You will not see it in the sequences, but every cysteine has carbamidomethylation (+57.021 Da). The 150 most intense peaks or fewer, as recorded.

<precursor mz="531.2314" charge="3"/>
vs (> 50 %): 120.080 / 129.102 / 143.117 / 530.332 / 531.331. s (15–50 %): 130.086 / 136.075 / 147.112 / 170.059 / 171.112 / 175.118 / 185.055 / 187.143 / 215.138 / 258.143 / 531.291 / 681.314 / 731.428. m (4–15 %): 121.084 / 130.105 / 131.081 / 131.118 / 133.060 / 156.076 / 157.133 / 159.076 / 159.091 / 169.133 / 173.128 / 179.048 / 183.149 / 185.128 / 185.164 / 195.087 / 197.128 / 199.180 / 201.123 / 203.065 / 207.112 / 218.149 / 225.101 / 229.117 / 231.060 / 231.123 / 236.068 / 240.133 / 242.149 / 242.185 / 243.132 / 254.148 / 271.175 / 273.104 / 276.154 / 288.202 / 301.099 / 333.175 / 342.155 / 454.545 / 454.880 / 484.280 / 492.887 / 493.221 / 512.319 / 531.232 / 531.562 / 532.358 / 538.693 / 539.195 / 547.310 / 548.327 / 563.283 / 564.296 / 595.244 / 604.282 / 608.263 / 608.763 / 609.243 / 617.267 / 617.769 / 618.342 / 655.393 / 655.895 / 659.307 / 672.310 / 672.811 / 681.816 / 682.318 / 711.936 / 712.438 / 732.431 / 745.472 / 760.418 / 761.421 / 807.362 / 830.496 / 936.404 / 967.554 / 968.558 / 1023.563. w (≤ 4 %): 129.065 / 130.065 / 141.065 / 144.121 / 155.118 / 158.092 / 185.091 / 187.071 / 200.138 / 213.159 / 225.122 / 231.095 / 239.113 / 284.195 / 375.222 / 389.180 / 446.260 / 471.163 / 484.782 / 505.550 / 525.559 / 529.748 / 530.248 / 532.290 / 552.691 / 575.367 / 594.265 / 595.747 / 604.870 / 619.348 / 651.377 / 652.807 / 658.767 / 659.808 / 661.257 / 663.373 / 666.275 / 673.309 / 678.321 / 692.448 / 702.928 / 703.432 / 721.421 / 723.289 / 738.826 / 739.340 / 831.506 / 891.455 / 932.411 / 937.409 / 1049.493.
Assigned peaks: y1-H2O+ 129.102, y2-NH3++ 130.065, y1-NH3+ 130.086, y1-H2O+ isotope 130.105, imm(Y) 136.075, y1+ 147.112, a2+ 203.065, b2+ 231.060, y2-H2O+ 258.143, y2+ 276.154, y3+ 375.222, y12+++ 454.545, y12+++ isotope 454.880, y13+++ 492.887, y13+++ isotope 493.221, precursor-NH3+++ 525.559, precursor+++ 531.232, precursor+++ isotope 531.562, y11++ 652.807, y12-H2O++ 672.310, y12-H2O++ isotope 672.811, y12-H2O++ 2nd isotope 673.309, y12++ 681.314, y12++ isotope 681.816, y12++ 2nd isotope 682.318, y13++ 738.826
What it could be:
- DDGGTEITNYIVEK with a potassium ion in place of a proton (+37.956 Da); the site is not settled (0.40)

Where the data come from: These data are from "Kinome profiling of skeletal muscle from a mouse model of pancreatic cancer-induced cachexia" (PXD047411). The sample derives from Mus musculus. Conditions of this sample: strain: C57BL/6J; material: quadriceps muscle; extract: multiplexed kinase inhibitor bead enrichment. Digestion of the proteins employed trypsin. Peptides were fragmented with HCD and the spectra were recorded on Q Exactive HF.